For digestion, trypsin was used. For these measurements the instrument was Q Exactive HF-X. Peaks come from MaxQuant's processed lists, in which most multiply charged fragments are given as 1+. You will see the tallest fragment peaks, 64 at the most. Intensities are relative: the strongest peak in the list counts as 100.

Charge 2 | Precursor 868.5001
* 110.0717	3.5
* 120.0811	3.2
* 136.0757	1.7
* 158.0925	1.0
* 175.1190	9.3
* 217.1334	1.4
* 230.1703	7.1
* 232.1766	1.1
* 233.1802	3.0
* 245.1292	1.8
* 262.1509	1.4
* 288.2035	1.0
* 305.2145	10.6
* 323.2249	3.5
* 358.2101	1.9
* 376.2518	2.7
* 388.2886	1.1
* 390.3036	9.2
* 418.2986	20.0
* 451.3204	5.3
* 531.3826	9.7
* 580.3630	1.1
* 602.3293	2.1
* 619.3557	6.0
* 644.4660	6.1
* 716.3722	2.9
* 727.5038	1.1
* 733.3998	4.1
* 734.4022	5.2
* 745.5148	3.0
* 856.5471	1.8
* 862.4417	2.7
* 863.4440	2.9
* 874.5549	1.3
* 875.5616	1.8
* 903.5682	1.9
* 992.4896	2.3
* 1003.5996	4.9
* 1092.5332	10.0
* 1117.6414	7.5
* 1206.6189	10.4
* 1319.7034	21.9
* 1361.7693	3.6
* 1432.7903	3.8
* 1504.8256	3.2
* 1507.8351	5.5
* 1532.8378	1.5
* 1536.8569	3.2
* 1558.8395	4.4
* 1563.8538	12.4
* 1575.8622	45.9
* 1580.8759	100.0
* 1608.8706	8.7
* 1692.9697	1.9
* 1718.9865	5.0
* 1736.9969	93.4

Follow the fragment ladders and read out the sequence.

The precursor sits at m/z 868.5001 with charge 2+, so the neutral mass is 1734.986 Da.

y series, reading in from the C-terminus, initial value water plus a proton (19.018):
y1 175.1190: +156.1012 = R
y2 262.1509: +87.0319 = S
y(n) 619.3557: +357.2048 = unidentified residues
y(n) 733.3998: +114.0441 = N
y(n) 862.4417: +129.0419 = E
y(n) 1092.5332: +230.0915 = a gap (could be E + T, or M + V, in either order)
The last y ion falls 643.46 short of MH+, which corresponds to unidentified residues

From the N-terminus, the b series, with one proton (1.007) as its origin:
b1 418.2986: +417.2913 = L/I with the terminal +304.21
b2 531.3826: +113.0840 = L/I
b3 644.4660: +113.0834 = L/I
b4 745.5148: +101.0488 = T
b5 874.5549: +129.0401 = E
b6 1003.5996: +129.0447 = E
b7 1117.6414: +114.0418 = N
b9 1361.7693: +244.1279 = a gap (could be F + P, or L/I + M, in either order)
Whole peptide (MH+, less water) minus the last b ion: 356.21 = unidentified residues

From b 1361.7693, y 262.1509 and the neutral mass: 113.08 = L/I

Together the steps give [TMTpro]-LLLTEEN[244.1279]LSR, with each open stretch written as its mass. L is written for L/I.

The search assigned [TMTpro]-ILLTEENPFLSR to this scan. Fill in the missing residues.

Gap 244.1279 -> PF (244.121)
The peptide's calculated mass is 1734.984 Da.

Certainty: near certain, 99%
Peak identities: 120.0811 -> imm F; 158.0925 -> y1-NH3+; 175.1190 -> y1+; 262.1509 -> y2+; 305.2145 -> cleaved tag; 358.2101 -> y3-NH3+; 390.3036 -> a1+; 418.2986 -> b1+; 531.3826 -> b2+; 602.3293 -> y5-NH3+; 619.3557 -> y5+; 644.4660 -> b3+; 716.3722 -> y6-NH3+; 727.5038 -> b4-H2O+; 733.3998 -> y6+; 745.5148 -> b4+; 856.5471 -> b5-H2O+; 862.4417 -> y7+; 863.4440 -> y7+ isotope; 874.5549 -> b5+; 1003.5996 -> b6+; 1092.5332 -> y9+; 1117.6414 -> b7+; 1361.7693 -> b9+